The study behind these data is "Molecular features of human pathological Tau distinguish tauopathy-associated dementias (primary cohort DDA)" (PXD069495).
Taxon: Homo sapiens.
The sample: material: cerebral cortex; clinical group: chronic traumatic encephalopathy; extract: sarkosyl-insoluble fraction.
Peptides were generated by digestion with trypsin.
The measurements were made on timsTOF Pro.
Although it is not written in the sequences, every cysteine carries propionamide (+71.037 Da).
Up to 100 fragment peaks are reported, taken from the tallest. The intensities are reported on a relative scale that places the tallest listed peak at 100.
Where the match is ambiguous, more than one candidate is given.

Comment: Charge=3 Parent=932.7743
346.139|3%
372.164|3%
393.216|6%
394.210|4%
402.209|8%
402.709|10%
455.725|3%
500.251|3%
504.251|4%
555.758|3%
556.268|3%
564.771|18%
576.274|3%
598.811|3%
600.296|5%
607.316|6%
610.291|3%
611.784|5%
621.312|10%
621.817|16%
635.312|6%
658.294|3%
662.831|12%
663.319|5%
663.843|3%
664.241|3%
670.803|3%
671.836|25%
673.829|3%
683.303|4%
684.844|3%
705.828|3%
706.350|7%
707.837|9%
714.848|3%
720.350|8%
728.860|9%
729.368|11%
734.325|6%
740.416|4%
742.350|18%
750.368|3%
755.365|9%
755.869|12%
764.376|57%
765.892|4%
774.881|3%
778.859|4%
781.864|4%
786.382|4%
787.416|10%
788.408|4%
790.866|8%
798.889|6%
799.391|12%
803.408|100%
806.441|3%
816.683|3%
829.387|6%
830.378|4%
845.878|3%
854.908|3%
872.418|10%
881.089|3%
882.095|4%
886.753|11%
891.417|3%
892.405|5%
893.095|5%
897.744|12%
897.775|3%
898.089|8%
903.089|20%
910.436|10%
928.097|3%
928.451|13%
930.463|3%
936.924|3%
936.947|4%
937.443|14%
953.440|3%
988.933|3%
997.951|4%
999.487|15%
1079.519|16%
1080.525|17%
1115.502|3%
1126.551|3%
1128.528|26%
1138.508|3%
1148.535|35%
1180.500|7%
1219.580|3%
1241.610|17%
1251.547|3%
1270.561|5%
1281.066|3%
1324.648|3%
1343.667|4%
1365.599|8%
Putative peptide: no confident match
Measured neutral mass: 2795.301 Da